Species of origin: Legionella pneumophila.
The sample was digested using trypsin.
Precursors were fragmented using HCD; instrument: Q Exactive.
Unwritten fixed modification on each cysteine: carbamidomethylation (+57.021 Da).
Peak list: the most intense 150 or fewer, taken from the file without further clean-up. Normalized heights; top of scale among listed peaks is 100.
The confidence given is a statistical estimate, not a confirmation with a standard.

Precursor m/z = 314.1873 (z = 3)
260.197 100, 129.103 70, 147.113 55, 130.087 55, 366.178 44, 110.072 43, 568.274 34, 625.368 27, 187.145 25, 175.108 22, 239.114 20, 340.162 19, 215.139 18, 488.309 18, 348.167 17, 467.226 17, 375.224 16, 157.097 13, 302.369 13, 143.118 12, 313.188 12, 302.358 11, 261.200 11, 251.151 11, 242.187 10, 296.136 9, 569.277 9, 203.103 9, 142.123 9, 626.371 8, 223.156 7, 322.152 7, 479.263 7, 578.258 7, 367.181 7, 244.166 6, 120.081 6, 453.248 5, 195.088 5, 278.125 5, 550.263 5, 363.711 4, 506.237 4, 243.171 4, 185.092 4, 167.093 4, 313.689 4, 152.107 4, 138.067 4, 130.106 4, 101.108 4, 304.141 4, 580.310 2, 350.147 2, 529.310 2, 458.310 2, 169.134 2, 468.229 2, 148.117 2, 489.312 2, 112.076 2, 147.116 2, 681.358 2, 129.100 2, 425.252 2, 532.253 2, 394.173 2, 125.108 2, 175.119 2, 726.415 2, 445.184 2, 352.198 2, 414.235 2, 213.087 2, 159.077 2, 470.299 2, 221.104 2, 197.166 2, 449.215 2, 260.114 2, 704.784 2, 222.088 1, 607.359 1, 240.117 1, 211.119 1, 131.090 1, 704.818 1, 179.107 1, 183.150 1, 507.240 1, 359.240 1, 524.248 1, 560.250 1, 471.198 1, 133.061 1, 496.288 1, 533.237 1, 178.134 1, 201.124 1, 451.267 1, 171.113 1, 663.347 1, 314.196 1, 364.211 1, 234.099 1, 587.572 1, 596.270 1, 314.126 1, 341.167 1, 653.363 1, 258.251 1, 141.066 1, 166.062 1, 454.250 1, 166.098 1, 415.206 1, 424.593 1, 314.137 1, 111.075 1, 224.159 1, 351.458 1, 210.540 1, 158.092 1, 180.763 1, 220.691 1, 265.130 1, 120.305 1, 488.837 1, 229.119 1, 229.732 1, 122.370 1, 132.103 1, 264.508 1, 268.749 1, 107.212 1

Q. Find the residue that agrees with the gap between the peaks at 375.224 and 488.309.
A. The spacing of 113.085 matches leucine or isoleucine (L/I), whose residue mass is 113.084.

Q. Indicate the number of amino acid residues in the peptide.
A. 8 residues.

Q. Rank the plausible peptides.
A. LTTHIDLK
Confidence in the match: confident, 99%

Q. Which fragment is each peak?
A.
| m/z | ion |
|---|---|
| 147.113 | y1 |
| 260.197 | y2 |
| 375.224 | y3 |
| 488.309 | y4 |
| 625.368 | y5 |
| 726.415 | y6 |
| 363.711 | y6^2 |
| 414.235 | y7^2 |
| 215.139 | b2 |
| 453.248 | b4 |
| 681.358 | b6 |
| 129.103 | y1-H2O |
| 130.087 | y1-NH3 |
| 242.187 | y2-H2O |
| 243.171 | y2-NH3 |
| 470.299 | y4-H2O |
| 607.359 | y5-H2O |
| 663.347 | b6-H2O |
| 187.145 | a2 |
| 425.252 | a4 |
| 653.363 | a6 |
| 175.108 | TT-CO internal |
| 185.092 | TT-H2O internal |
| 201.124 | ID-CO internal |
| 203.103 | TT internal |
| 211.119 | TH-CO internal |
| 221.104 | TH-H2O internal |
| 223.156 | HI-CO internal |
| 229.119 | ID internal |
| 239.114 | TH internal |
| 251.151 | HI internal |
| 322.152 | TTH-H2O internal |
| 340.162 | TTH internal |
| 352.198 | THI internal |
| 366.178 | HID internal |
| 467.226 | THID internal |
| 479.263 | HIDL internal |
| 101.108 | imm. K |
| 110.072 | imm. H |
| 111.075 | imm. H 13C |
| 130.106 | y1-H2O 13C |
| 131.090 | y1-NH3 13C |
| 148.117 | y1 13C |
| 224.159 | HI-CO internal 13C |
| 240.117 | TH internal 13C |
| 261.200 | y2 13C |
| 341.167 | TTH internal 13C |
| 364.211 | y6^2 13C |
| 367.181 | HID internal 13C |
| 454.250 | b4 13C |
| 468.229 | THID internal 13C |
| 489.312 | y4 13C |
| 626.371 | y5 13C |

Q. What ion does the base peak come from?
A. m/z 260.197 is due to y2, that is, the last 2 residues (LK), charge 1+.